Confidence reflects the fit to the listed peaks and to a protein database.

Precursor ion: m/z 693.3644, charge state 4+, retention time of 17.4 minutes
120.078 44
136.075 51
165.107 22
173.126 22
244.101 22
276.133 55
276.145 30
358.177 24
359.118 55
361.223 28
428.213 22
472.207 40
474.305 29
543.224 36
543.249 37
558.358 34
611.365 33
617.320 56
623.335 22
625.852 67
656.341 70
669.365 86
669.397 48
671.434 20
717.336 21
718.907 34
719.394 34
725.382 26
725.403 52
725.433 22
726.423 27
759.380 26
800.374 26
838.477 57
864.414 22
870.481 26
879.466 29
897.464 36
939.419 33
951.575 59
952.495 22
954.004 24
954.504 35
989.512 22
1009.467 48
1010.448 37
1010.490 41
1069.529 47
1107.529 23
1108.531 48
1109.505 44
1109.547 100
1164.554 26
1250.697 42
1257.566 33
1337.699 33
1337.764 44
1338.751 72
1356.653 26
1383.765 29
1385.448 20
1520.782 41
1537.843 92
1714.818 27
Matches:
1) AINEDILDQGYTVSGNQLINHLSVR with an M+1 precursor (probable, 90%)
Chemical formula: C119H193N35O41 | Monoisotopic mass: 2768.4093 Da | Explained intensity: 35% | Cleavages seen: 14 of 24 | Observed mass: 2769.428 Da (M+1 peak) | Residues whose order the peaks leave open: A1-E4, I6-Q9, G15-Q17, S23-R25
Ions assigned:
120.078 44 unknown
136.075 51 immonium Y
165.107 22 unknown
173.126 22 unknown
244.101 22 unknown
276.133 55 unknown
276.145 30 unknown
358.177 24 unknown
359.118 55 NED internal
361.223 28 y3
428.213 22 b4
472.207 40 INED internal
474.305 29 y4
543.224 36 unknown
543.249 37 b5
558.358 34 unknown
611.365 33 y5
617.320 56 unknown
623.335 22 unknown
625.852 67 y11++
656.341 70 unknown
669.365 86 y12++
669.397 48 unknown
671.434 20 unknown
717.336 21 unknown
718.907 34 y13++
719.394 34 unknown
725.382 26 unknown
725.403 52 y6
725.433 22 unknown
726.423 27 unknown
759.380 26 unknown
800.374 26 unknown
838.477 57 y7
864.414 22 unknown
870.481 26 unknown
879.466 29 y16++
897.464 36 unknown
939.419 33 unknown
951.575 59 y8
952.495 22 unknown
954.004 24 unknown
954.504 35 unknown
989.512 22 unknown
1009.467 48 unknown
1010.448 37 unknown
1010.490 41 unknown
1069.529 47 b10
1107.529 23 unknown
1108.531 48 unknown
1109.505 44 unknown
1109.547 100 unknown
1164.554 26 unknown
1250.697 42 y11
1257.566 33 unknown
1337.699 33 unknown
1337.764 44 unknown
1338.751 72 unknown
1356.653 26 unknown
1383.765 29 unknown
1385.448 20 unknown
1520.782 41 unknown
1537.843 92 y14
1714.818 27 unknown

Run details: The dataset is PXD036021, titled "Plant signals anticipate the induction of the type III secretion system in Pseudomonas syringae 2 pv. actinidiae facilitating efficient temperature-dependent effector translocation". Sample source (organism): Pseudomonas syringae. Experimental condition: material: culture supernatant (secretome); medium: hrp-inducing minimal medium (HIM). Digest: trypsin. Tandem mass spectra were obtained on TripleTOF 5600.